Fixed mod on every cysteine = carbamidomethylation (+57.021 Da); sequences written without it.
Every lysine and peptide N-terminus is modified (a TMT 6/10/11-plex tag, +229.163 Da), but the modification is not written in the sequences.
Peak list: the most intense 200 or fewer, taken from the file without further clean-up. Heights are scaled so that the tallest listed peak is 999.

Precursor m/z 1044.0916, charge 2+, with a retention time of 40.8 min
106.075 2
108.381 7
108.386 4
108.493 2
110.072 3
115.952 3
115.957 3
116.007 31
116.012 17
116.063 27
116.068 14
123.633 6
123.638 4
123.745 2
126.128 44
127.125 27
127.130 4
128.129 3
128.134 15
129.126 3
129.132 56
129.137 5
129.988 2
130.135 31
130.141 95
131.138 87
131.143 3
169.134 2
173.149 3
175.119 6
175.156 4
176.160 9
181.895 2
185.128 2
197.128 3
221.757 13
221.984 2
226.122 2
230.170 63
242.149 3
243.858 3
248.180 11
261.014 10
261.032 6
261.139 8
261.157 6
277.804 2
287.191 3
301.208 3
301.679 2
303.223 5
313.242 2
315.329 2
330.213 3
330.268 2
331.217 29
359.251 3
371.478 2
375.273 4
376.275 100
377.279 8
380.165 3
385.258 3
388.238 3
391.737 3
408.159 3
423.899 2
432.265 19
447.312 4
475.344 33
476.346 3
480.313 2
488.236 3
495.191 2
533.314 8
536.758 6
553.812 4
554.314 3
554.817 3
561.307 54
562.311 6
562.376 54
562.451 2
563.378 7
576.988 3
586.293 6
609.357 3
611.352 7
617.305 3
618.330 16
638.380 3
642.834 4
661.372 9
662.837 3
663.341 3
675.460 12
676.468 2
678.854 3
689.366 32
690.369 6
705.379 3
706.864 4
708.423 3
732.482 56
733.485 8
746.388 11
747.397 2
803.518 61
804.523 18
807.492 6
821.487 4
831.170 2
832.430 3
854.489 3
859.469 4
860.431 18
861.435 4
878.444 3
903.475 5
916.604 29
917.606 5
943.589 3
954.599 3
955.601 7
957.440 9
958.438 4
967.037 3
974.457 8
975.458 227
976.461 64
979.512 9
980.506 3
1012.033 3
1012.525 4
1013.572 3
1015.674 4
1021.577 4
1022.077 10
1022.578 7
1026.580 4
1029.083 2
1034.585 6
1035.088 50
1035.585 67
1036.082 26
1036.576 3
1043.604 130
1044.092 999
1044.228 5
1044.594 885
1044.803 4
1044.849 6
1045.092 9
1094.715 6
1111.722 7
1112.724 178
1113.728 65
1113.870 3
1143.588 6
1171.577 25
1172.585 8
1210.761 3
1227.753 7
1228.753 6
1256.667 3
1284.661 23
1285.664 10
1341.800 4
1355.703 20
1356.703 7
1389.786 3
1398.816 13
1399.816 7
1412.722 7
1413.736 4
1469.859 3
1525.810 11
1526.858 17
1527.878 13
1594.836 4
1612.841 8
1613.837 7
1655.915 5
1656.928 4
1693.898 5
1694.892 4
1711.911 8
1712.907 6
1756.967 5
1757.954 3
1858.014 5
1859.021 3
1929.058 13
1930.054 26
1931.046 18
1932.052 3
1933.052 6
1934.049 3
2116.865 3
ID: TTEGAGNDPVIAGLSVK
Confidence: 0.99
Mods: only the fixed ones | Formula: C85[13C]8H157N21[15N]2O30 | Calculated mass: 2086.1676 Da | Precursor mass error: +0.5 ppm | Cleavages seen: 16 of 16 | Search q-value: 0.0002 | Measured neutral mass: 2086.169 Da
Fragment ions: [(376.275, "y1"), (475.344, "y2"), (562.376, "y3"), (675.460, "y4"), (732.482, "y5"), (803.518, "y6"), (916.604, "y7"), (1015.674, "y8"), (1112.724, "y9"), (1227.753, "y10"), (1341.800, "y11"), (1398.816, "y12"), (1469.859, "y13"), (1655.915, "y15"), (1756.967, "y16"), (331.217, "b1"), (432.265, "b2"), (561.307, "b3"), (618.330, "b4"), (689.366, "b5"), (746.388, "b6"), (860.431, "b7"), (975.458, "b8"), (1171.577, "b10"), (1284.661, "b11"), (1355.703, "b12"), (1412.722, "b13"), (1525.810, "b14"), (1612.841, "b15"), (1711.911, "b16"), (359.251, "y1-NH3"), (1094.715, "y9-H2O"), (957.440, "b8-H2O"), (1594.836, "b15-H2O"), (1693.898, "b16-H2O"), (303.223, "a1"), (533.314, "a3"), (661.372, "a5"), (832.430, "a7"), (1143.588, "a10"), (1256.667, "a11"), (1035.088, "precursor-H2O++"), (1044.092, "precursor++"), (169.134, "int. PV-CO"), (185.128, "int. IA"), (197.128, "int. PV"), (242.149, "int. IAG"), (230.170, "intact tag"), (126.128, "tag reporter"), (127.125, "tag reporter"), (127.130, "tag reporter"), (128.129, "tag reporter"), (128.134, "tag reporter"), (129.126, "tag reporter"), (129.132, "tag reporter"), (129.137, "tag reporter"), (130.135, "tag reporter"), (130.141, "tag reporter"), (131.138, "tag reporter"), (131.143, "tag reporter"), (377.279, "y1 isotope"), (476.346, "y2 isotope"), (562.311, "b3 isotope"), (563.378, "y3 isotope"), (676.468, "y4 isotope"), (690.369, "b5 isotope"), (733.485, "y5 isotope"), (747.397, "b6 isotope"), (804.523, "y6 isotope"), (861.435, "b7 isotope"), (917.606, "y7 isotope"), (958.438, "b8-H2O isotope"), (976.461, "b8 isotope"), (1035.585, "precursor-H2O++ isotope"), (1036.082, "precursor-H2O++ 2nd isotope"), (1036.576, "precursor-H2O++ 3rd isotope"), (1044.594, "precursor++ isotope"), (1045.092, "precursor++ 2nd isotope"), (1113.728, "y9 isotope"), (1172.585, "b10 isotope"), (1228.753, "y10 isotope"), (1285.664, "b11 isotope"), (1356.703, "b12 isotope"), (1399.816, "y12 isotope"), (1413.736, "b13 isotope"), (1613.837, "b15 isotope"), (1656.928, "y15 isotope"), (1694.892, "b16-H2O isotope"), (1712.907, "b16 isotope")]

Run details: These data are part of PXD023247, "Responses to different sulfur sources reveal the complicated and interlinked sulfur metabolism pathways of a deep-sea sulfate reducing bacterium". The sample under study is from Oceanidesulfovibrio marinus. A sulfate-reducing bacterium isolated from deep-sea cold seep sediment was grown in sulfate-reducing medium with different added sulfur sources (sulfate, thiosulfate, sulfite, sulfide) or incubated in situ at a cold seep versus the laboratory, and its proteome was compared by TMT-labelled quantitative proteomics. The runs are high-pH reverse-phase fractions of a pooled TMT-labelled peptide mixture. The sample: run type: fraction series; strain: CS1; material: cells. Protease: trypsin. Precursors were fragmented using HCD; instrument: Q Exactive Plus.